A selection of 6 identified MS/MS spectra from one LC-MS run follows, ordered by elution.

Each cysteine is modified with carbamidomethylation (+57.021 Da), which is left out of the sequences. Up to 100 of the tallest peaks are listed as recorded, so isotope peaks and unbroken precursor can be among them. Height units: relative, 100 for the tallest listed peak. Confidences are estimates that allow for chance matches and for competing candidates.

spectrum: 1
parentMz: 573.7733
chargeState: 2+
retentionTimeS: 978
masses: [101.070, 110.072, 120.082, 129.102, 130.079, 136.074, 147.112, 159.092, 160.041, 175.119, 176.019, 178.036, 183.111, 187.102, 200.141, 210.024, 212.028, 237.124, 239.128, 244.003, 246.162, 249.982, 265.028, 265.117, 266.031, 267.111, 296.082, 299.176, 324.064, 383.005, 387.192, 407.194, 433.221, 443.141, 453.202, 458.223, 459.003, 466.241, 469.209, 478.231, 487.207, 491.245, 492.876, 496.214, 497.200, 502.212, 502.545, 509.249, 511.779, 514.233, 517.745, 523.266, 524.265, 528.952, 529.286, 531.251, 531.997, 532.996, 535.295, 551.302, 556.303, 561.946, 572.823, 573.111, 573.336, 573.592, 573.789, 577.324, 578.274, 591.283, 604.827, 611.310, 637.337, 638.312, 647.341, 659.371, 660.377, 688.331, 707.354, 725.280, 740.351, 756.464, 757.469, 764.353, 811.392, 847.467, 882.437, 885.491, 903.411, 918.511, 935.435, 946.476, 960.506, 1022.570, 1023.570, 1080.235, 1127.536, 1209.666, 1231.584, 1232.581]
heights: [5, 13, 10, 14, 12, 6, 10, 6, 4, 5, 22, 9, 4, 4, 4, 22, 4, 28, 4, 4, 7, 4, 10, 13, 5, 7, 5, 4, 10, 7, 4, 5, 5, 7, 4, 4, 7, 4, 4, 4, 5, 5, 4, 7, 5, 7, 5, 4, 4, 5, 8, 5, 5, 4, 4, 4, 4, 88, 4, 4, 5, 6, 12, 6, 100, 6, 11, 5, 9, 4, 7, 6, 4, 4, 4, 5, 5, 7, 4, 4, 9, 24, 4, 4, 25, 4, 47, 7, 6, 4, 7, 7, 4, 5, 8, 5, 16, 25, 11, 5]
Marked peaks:
imm. Y 136.074
y1 175.119
a2 237.124
b2 265.117
b4 407.194
y5 611.310
y6 740.351
y7 811.392
y8 882.437
ID: TYAAESSVYR (firm)

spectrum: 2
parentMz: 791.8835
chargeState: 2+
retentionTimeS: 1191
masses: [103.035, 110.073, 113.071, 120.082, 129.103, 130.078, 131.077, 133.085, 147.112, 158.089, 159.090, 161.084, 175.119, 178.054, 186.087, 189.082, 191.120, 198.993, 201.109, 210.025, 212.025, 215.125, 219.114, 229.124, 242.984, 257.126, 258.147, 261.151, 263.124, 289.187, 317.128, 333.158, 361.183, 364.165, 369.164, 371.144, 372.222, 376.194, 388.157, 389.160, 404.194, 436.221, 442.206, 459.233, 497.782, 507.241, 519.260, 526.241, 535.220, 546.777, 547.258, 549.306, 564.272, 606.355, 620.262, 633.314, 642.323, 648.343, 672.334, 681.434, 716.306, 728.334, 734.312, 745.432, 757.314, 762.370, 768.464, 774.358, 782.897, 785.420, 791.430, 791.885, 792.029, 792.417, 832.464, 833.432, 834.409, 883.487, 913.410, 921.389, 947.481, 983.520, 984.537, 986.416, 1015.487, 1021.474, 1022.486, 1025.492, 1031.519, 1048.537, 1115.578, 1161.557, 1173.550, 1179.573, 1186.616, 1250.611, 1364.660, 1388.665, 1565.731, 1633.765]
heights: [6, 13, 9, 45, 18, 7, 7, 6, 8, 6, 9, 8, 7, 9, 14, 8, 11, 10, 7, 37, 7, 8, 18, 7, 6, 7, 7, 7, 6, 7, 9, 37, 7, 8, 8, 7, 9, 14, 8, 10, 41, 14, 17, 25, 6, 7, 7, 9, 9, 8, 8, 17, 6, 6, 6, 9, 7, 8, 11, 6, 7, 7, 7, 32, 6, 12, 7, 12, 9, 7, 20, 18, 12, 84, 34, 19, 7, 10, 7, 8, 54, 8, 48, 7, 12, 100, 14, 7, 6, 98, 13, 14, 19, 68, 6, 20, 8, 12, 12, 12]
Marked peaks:
imm. F 120.082
y1-18 129.103
y1 147.112
a2 191.120
b2 219.114
internal ANA 257.126
y3 289.187
internal NAM 317.128
b3 333.158
y4-64 372.222
b4 404.194
y4 436.221
y5 549.306
y7-64 681.434
y7 745.432
y8-64 768.464
prec(2+) 791.885
y8 832.464
y9-64 883.487
y9 947.481
y10-64 984.537
y10-17 1031.519
y10 1048.537
y11-64 1115.578
y11-18 1161.557
y11 1179.573
y12-64 1186.616
y12 1250.611
y13 1364.660
ID: FANAMTDSPVLM[Oxidation]AAK (firm)

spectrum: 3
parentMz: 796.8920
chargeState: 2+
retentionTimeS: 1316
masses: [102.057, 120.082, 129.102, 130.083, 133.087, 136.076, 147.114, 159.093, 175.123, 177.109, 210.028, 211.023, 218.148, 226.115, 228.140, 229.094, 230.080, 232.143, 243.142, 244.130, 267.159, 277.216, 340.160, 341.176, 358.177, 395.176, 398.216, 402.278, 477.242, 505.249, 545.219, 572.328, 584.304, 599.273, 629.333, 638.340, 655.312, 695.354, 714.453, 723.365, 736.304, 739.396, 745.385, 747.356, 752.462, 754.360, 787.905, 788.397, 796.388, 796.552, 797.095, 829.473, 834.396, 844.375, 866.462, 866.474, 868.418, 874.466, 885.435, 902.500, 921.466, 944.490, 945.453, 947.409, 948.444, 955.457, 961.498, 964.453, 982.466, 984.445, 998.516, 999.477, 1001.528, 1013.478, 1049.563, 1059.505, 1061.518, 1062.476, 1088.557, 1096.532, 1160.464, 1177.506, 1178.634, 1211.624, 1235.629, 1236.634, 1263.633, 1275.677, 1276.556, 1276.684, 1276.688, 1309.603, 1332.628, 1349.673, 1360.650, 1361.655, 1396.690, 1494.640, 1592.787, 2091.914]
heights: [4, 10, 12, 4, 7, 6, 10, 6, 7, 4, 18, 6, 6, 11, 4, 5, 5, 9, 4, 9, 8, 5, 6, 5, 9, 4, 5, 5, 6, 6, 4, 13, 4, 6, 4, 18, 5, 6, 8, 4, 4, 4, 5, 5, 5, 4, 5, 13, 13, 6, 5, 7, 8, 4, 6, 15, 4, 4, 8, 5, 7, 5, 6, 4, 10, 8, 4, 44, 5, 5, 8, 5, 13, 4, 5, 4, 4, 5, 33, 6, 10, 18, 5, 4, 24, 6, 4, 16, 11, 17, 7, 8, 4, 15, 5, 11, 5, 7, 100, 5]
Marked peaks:
imm. E 102.057
imm. F 120.082
b2-18 226.115
b2 244.130
b3-18 340.160
b3 358.177
b4 505.249
y6 714.453
y13(2+) 739.396
prec-18(2+) 787.905
prec-17(2+) 788.397
y7 829.473
y8 944.490
y9 1001.528
y10 1088.557
y11 1235.629
y11 M+1 1236.634
y12-17 1332.628
y12 1349.673
prec 1592.787
ID: DKNFSGDDLEIIAR (good)

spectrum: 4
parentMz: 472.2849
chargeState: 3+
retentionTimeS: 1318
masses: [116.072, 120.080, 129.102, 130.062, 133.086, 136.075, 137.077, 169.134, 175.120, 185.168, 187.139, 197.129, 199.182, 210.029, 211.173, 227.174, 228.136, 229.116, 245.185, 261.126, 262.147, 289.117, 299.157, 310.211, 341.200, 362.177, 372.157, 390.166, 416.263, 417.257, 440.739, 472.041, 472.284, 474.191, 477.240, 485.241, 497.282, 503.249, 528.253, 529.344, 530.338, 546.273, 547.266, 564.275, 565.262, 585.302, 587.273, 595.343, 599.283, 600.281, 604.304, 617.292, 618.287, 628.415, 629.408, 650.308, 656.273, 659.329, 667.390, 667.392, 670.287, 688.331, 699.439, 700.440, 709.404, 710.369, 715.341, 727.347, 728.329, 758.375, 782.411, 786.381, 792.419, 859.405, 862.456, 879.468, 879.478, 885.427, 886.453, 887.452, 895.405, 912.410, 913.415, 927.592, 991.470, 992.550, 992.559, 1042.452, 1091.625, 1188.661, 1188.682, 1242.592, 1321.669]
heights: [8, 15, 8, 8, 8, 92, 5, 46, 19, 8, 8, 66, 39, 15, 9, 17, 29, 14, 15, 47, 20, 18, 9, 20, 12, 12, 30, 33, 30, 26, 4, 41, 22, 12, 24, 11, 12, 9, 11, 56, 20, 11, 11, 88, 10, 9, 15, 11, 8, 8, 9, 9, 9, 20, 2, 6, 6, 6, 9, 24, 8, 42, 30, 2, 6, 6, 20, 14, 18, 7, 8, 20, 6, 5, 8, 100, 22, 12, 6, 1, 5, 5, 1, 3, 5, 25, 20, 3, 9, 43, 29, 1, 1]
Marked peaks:
y1 175.120
a2 199.182
b2 227.174
prec(3+) 472.284
y4 530.338
y5 667.390
y6 782.411
y7-17 862.456
y7 879.468
y8 992.550
y9 1091.625
y10 1188.682
ID: ILPVLPDHLIER (firm)

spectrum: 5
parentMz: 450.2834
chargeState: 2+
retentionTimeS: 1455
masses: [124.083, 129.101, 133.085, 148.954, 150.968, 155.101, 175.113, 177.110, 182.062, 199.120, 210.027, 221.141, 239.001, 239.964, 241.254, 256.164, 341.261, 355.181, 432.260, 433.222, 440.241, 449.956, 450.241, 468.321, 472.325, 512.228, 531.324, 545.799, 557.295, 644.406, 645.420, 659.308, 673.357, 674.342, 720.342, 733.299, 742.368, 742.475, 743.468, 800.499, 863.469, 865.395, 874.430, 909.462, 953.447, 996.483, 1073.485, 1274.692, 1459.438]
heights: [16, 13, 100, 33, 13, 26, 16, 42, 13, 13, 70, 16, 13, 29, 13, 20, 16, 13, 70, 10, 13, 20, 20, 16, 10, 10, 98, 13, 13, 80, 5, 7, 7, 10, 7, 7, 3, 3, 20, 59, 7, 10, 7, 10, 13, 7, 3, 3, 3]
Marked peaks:
a2 129.101
b3 256.164
y4 432.260
b5 468.321
y5 531.324
y6 644.406
y7 743.468
y8 800.499
ID: VGVLVSLGR (good)

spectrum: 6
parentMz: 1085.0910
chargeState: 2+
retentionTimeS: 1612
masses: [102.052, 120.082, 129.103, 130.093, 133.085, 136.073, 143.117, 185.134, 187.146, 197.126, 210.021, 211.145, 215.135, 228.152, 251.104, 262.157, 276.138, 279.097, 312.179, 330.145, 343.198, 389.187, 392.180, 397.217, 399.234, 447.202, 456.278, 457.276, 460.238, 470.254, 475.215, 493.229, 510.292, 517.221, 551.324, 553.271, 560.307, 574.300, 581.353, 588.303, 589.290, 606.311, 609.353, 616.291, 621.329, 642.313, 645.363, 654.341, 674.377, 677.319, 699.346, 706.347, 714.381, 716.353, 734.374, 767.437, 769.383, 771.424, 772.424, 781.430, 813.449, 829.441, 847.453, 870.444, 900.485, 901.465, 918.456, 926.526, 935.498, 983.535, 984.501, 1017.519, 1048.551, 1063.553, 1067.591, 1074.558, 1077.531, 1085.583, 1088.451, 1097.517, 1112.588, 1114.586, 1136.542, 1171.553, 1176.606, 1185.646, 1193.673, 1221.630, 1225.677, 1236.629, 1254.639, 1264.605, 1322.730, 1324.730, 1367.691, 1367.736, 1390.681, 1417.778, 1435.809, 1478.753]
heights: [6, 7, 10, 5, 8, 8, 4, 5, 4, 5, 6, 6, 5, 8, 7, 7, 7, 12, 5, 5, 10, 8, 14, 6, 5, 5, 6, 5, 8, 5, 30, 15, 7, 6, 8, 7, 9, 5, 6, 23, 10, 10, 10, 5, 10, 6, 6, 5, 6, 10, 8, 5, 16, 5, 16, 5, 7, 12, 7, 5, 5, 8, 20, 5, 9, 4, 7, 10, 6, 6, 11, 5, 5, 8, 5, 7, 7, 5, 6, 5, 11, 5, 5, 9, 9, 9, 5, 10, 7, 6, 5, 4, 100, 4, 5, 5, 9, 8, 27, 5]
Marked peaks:
y1-18 129.103
imm. Y 136.073
internal LP 211.145
a2 251.104
b2 279.097
internal TLQ 343.198
b3 392.180
internal LTLQ 456.278
b4-18 475.215
b4 493.229
internal PLGEL 510.292
y4 551.324
b5-18 588.303
b5 606.311
y5 714.381
b6-18 716.353
b6 734.374
y6 813.449
b7-18 829.441
b7 847.453
y7 926.526
y9 1112.588
y10 1225.677
y11 1322.730
y12 1435.809
ID: DYLTLQLPLGELVYYQLK (firm)

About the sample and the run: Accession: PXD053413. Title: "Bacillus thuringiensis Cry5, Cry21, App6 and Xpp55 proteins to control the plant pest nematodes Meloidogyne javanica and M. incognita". Organism: Bacillus thuringiensis. Protein (10 µg) reduced with DTT, alkylated with iodoacetamide, trypsin digested; nanoLC on C18 (7–40% acetonitrile, 20 min) with data-dependent acquisition on a TripleTOF 6600plus. The digestion used trypsin. Mass spectrometer: TripleTOF 6600.